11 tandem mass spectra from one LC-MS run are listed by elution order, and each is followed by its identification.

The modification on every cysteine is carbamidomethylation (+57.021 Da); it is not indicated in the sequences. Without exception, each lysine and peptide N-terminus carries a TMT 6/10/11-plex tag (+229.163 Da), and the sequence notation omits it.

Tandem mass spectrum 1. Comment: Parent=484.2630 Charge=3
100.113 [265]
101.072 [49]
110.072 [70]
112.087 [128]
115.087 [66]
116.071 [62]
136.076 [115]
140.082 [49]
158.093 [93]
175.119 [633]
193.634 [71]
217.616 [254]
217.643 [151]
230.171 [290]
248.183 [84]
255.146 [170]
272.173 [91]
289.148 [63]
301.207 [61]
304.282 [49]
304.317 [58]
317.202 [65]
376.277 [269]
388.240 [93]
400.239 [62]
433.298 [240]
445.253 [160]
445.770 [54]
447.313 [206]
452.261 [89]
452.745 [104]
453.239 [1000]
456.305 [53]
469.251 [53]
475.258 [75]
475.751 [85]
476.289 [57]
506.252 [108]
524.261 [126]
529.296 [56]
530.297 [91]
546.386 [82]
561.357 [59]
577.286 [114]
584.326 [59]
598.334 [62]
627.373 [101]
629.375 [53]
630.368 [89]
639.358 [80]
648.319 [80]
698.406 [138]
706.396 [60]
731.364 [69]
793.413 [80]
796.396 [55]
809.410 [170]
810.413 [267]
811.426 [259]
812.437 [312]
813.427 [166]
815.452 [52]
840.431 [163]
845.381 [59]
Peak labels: imm(Q) at 101.072 | whole tag at 230.171 | y1 at 376.277 | y2 at 433.298 | b2 at 506.252 | y3 at 561.357 | b3 at 577.286 | b4-CH4SO at 584.326 | b4 at 648.319
Possible identities:
  M(ox)EAAQNQGK, probability 90%

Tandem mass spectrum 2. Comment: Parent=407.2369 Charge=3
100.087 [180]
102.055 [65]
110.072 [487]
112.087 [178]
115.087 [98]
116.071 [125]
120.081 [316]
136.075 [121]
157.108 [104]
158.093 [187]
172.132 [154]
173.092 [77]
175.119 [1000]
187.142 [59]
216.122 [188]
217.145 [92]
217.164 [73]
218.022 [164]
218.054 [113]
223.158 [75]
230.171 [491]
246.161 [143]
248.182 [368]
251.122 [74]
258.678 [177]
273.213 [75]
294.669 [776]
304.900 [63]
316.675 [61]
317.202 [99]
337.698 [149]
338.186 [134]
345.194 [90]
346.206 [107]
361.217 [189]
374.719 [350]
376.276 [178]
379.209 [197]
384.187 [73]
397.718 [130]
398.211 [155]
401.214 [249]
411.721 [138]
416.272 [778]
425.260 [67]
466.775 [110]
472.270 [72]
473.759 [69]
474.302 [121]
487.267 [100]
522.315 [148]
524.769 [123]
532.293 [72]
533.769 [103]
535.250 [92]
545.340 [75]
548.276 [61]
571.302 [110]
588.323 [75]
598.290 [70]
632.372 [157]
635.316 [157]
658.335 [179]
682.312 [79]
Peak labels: imm(R-NH3) at 112.087 | y1-H2O at 157.108 | y1-NH3 at 158.093 | y1 at 175.119 | whole tag at 230.171 | b3^2 at 294.669 | b4^2 at 338.186 | y3 at 361.217 | b7^2 at 473.759 | y4 at 474.302 | y5 at 545.340 | b3-NH3 at 571.302 | b3 at 588.323 | y6 at 632.372 | b4-NH3 at 658.335
Possible identities:
  RSDSAISVR, probability 99%

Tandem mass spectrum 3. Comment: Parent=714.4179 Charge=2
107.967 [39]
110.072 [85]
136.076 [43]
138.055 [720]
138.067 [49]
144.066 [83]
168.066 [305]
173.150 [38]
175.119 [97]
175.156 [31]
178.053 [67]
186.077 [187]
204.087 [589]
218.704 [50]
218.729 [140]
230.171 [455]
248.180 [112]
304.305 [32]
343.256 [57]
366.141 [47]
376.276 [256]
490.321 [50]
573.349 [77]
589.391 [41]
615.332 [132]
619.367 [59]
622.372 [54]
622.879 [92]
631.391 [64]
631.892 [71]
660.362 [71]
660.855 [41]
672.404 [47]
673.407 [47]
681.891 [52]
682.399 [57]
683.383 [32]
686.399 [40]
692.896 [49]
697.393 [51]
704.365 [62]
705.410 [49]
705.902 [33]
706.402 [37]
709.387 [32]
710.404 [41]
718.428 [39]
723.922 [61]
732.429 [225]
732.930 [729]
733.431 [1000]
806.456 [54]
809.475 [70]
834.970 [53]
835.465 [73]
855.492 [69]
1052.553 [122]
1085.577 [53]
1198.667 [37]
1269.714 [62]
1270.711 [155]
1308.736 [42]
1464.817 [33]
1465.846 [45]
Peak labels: imm(H) at 110.072 | whole tag at 230.171 | b1 at 343.256 | y1 at 376.276 | b3 at 573.349 | y3 at 619.367 | parent-H2O^2 at 705.410 | parent-NH3^2 at 705.902 | parent-NH3^2 isotope at 706.402 | b4 at 710.404 | y4 at 718.428 | b5 at 809.475 | y5 at 855.492 | b7 at 1052.553 | y7 at 1085.577
Possible identities:
  LTEHVQDK, probability 90%

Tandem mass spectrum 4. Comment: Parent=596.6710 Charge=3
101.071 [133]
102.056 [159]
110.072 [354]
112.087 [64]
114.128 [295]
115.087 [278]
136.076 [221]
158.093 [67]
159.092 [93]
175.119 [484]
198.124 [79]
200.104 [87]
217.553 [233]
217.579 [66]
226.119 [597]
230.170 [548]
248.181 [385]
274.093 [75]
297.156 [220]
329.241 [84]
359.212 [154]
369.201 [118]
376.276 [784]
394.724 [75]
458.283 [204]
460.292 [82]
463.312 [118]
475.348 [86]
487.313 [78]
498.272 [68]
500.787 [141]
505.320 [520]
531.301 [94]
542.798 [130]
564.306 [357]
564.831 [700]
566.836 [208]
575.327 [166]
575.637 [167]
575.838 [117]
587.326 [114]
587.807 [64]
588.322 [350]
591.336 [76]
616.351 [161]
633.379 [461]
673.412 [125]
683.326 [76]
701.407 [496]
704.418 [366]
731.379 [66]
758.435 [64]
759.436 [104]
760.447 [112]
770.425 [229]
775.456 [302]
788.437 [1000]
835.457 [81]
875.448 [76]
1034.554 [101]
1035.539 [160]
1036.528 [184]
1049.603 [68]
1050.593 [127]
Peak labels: imm(Q) at 101.071 | imm(E) at 102.056 | whole tag at 230.170 | int PQA at 297.156 | b1 at 359.212 | y1 at 376.276 | y2-H2O at 487.313 | y7^2 at 500.787 | y2 at 505.320 | b3 at 531.301 | b4 at 588.322 | y3-NH3 at 616.351 | y3 at 633.379 | a5 at 673.412 | b5 at 701.407 | y4 at 704.418 | y5-NH3 at 758.435 | a6 at 760.447 | b6-H2O at 770.425 | y5 at 775.456 | b6 at 788.437
Possible identities:
  EATGLSPQAAQEK, probability 99%

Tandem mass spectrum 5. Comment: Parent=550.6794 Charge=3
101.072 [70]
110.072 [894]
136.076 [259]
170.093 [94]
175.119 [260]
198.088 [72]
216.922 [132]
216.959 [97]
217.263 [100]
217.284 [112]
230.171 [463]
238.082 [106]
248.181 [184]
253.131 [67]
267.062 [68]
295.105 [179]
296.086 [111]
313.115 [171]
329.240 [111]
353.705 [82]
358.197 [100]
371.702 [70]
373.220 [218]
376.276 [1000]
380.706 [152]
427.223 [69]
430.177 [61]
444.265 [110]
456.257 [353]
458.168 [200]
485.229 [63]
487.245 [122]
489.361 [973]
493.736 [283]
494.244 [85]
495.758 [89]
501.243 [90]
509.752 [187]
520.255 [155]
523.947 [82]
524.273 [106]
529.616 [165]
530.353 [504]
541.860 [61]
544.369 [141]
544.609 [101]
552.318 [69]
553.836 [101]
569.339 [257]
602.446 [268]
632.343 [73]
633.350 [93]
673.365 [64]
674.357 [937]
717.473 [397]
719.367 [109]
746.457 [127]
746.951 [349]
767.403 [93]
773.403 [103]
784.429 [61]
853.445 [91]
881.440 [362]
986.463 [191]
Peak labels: whole tag at 230.171 | y1 at 376.276 | y3 at 544.369 | b6^2 at 553.836
Possible identities:
  TFSPSKPAK, probability 90%

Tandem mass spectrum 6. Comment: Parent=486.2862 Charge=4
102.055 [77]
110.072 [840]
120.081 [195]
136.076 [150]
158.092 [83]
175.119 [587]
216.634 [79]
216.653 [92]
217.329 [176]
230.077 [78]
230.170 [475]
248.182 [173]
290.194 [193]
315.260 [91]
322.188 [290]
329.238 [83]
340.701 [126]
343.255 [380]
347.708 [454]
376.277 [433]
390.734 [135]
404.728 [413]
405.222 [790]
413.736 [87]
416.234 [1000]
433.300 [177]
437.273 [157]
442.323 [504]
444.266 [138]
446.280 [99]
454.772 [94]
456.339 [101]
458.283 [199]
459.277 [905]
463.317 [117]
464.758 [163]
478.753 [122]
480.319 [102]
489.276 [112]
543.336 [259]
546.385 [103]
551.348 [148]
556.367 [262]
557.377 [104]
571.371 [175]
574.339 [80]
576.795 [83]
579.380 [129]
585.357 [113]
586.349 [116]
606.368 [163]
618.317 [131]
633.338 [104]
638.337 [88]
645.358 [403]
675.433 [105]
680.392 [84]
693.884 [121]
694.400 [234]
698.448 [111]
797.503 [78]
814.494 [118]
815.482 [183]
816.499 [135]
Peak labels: imm(E) at 102.055 | imm(H) at 110.072 | y1-NH3 at 158.092 | y1 at 175.119 | whole tag at 230.170 | a1 at 315.260 | b1 at 343.255 | b2 at 442.323 | y4 at 489.276 | b3 at 556.367 | b9^2 at 606.368 | y5 at 618.317 | y11^2 at 645.358 | y12^2 at 693.884
Possible identities:
  LVNPPARPHLENSLR, probability 99%

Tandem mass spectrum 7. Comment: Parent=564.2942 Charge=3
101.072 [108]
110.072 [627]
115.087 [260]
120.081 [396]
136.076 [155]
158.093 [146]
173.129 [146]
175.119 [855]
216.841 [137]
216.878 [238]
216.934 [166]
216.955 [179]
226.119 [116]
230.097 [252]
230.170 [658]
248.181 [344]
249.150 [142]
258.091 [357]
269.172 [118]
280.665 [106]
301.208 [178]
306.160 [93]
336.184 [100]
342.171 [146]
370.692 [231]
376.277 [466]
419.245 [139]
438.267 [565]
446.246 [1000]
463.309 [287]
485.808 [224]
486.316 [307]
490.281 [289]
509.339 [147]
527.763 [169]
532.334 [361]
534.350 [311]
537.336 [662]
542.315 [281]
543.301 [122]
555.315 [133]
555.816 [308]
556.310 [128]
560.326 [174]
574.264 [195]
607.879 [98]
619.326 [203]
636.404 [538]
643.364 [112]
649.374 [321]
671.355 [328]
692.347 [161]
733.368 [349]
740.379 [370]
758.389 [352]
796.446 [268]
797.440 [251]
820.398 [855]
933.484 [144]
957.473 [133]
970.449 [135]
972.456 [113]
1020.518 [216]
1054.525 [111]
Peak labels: imm(Q) at 101.072 | y1-NH3 at 158.093 | y1 at 175.119 | whole tag at 230.170 | y2 at 306.160 | y3 at 419.245 | b2 at 446.246 | y4 at 490.281 | b3 at 543.301 | y5 at 619.326 | a4 at 643.364 | b4 at 671.355 | y6 at 733.368 | b5-H2O at 740.379 | b5 at 758.389 | y7 at 820.398 | y8 at 933.484 | y9 at 1020.518
Possible identities:
  SEPQSLSNEALMR, probability 99%

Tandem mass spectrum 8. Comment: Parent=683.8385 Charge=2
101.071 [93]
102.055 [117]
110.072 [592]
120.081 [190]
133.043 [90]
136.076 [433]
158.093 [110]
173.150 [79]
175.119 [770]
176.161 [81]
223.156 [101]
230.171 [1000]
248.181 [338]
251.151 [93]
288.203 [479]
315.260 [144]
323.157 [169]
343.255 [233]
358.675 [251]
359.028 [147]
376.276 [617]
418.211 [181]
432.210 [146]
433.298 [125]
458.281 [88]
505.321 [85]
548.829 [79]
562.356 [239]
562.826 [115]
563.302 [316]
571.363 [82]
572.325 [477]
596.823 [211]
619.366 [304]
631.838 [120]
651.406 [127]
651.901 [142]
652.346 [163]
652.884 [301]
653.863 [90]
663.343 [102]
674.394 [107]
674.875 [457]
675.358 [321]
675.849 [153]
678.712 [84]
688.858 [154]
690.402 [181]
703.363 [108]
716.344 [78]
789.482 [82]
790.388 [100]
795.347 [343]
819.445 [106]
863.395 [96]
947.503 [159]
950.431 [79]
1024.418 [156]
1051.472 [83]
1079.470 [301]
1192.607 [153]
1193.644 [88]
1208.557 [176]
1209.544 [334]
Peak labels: imm(E) at 102.055 | imm(C(cam)) at 133.043 | y1-NH3 at 158.093 | y1 at 175.119 | whole tag at 230.171 | y2 at 288.203 | a1 at 315.260 | b1 at 343.255 | b3 at 572.325 | b4 at 703.363 | y6 at 795.347 | b6 at 950.431 | y8 at 1024.418 | a7 at 1051.472 | b7 at 1079.470
Possible identities:
  LNDMSCELR, probability 99%
Probably co-isolated: HMM(ox)AFIEQEANEK, charge 3, m/z 684.68; its peaks: y1 at 376.276 | y2 at 505.321 | y3 at 619.366 | y4 at 690.402 | b4 at 716.344 | y5 at 819.445 | y6 at 947.503

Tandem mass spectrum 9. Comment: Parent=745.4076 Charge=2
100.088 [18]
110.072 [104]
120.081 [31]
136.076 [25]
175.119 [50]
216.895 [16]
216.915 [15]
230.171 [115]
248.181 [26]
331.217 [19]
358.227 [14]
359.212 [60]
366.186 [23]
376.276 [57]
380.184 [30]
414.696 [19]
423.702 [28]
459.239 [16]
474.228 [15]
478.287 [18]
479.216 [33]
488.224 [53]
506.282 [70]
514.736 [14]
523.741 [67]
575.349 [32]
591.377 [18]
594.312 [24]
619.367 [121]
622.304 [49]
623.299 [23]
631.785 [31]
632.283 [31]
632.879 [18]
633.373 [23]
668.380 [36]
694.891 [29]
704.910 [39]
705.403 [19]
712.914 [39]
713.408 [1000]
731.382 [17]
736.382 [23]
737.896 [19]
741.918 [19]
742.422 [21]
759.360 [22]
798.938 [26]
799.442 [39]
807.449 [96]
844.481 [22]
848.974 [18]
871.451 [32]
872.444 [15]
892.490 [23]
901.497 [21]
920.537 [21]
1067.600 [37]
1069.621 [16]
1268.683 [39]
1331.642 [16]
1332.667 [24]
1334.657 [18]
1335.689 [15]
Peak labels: imm(F) at 120.081 | y1 at 175.119 | whole tag at 230.171 | a1 at 331.217 | b1 at 359.212 | a2 at 478.287 | b2 at 506.282 | a3 at 591.377 | b3 at 619.367 | parent-CH4SO^2 at 713.408 | y8-CH4SO at 807.449 | b5 at 844.481 | y8 at 871.451 | b6 at 901.497 | y9-CH4SO at 920.537 | y10-CH4SO at 1067.600
Possible identities:
  EFLPQGPVAM(ox)R, probability 99%

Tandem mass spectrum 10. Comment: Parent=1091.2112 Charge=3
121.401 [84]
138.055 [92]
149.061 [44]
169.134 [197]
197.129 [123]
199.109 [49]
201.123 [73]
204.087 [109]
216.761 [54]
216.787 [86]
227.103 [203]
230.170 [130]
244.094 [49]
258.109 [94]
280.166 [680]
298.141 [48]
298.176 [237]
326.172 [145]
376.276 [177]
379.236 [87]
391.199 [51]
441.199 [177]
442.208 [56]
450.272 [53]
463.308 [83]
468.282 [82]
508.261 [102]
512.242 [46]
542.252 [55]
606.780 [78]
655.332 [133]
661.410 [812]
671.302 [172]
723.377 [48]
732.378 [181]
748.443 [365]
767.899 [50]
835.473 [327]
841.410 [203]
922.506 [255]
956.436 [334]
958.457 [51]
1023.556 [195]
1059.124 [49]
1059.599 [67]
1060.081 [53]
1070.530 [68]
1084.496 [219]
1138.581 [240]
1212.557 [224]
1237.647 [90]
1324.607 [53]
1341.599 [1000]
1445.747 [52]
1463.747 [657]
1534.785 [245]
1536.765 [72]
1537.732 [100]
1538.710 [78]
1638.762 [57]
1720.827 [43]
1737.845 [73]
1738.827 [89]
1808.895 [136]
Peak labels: int PV-CO at 169.134 | int PV at 197.129 | int PT at 199.109 | int VT at 201.123 | int EP at 227.103 | whole tag at 230.170 | int DQ at 244.094 | int QE at 258.109 | int PVT-H2O at 280.166 | int APE at 298.141 | int PVT at 298.176 | int EPV at 326.172 | y1 at 376.276 | int PEVD at 441.199 | y2 at 463.308 | int PVTVA at 468.282 | b2 at 508.261 | b3 at 655.332 | y4 at 661.410 | y12-H2O^2 at 723.377 | y12^2 at 732.378 | y5 at 748.443 | y13^2 at 767.899 | y6 at 835.473 | b4 at 841.410 | y7 at 922.506 | b5 at 956.436 | y8 at 1023.556 | b6 at 1084.496 | y9 at 1138.581 | b7 at 1212.557 | y10 at 1237.647 | b8 at 1341.599 | y12-H2O at 1445.747 | y12 at 1463.747 | y13 at 1534.785 | b10 at 1537.732 | b11 at 1638.762 | b12 at 1737.845
Possible identities:
  YDFWDQQEPVTVAPEVDTSSSPTSK, probability 99%

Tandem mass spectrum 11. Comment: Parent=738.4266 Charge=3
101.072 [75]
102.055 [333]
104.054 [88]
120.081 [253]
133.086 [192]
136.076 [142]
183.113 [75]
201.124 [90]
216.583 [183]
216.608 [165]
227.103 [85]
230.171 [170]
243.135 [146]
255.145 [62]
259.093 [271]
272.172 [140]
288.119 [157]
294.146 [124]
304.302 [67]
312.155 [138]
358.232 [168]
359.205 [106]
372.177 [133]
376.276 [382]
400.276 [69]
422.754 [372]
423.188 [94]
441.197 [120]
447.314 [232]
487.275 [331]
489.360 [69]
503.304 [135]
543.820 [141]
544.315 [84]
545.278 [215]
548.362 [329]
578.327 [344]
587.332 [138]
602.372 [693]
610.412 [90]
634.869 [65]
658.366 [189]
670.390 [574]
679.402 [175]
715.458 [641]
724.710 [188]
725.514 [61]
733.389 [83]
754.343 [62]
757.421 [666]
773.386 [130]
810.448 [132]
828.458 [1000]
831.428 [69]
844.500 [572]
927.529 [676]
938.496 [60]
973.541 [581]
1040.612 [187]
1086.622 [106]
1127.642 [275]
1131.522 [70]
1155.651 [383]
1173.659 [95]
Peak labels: imm(E) at 102.055 | int LS-H2O at 183.113 | int LS at 201.124 | whole tag at 230.171 | int IE at 243.135 | y2-NH3 at 255.145 | int EE at 259.093 | y2 at 272.172 | y3 at 359.205 | int IEE at 372.177 | b3 at 503.304 | b4 at 602.372 | y6 at 670.390 | b5 at 715.458 | y7 at 757.421 | y8-H2O at 810.448 | y8 at 828.458 | b6 at 844.500 | y9 at 927.529 | b7 at 973.541 | y10 at 1040.612 | b8 at 1086.622 | y11 at 1127.642 | b9-H2O at 1155.651 | b9 at 1173.659
Possible identities:
  SSVVIEELSLVASPTLSPR, probability 99%

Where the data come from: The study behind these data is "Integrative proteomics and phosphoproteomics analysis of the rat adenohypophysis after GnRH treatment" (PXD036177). Origin (species): Rattus norvegicus. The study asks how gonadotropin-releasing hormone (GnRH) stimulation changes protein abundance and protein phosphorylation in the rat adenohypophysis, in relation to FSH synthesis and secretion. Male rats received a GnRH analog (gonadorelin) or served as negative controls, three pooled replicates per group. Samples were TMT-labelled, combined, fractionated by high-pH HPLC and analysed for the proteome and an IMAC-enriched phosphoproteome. Sample details: material: adenohypophysis; multiplexed conditions: negative control and GnRH (gonadorelin) treated. Protein cleavage by trypsin. Instrument: Q Exactive HF; fragmentation: HCD.